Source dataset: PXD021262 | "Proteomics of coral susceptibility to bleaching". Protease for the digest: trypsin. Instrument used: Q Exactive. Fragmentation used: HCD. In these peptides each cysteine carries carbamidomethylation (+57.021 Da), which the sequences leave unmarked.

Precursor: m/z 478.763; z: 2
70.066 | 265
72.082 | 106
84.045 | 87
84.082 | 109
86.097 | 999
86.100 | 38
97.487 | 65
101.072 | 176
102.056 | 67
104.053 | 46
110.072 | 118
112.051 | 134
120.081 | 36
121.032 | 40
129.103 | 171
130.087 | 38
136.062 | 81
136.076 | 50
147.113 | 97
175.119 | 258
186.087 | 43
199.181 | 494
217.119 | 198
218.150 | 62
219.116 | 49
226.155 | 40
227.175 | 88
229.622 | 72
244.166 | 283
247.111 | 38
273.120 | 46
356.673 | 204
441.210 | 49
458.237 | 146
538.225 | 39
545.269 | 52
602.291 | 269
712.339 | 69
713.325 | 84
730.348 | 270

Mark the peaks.
- Imm-P, 70.066
- Imm-Q-NH3, 84.045
- Imm-L/I, 86.097
- Imm-Q, 101.072
- y1, 175.119
- internal QG, 186.087
- a2, 199.181
- b2, 227.175
- y4++, 229.622
- y2-NH3, 273.120
- y7-H2O++, 356.673
- y4-NH3, 441.210
- y4, 458.237
- y5, 545.269
- y6, 602.291
- y7-H2O, 712.339
- y7-NH3, 713.325
- y7, 730.348

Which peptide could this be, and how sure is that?
1. IIQGSPADR: 99%

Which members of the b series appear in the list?
b2.

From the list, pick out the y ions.
y1, y4, y5, y6 and y7.

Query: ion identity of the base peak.
m/z 86.097 represents Imm-L/I, namely the immonium ion of leucine or isoleucine.

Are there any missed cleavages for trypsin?
Missed cleavages: none.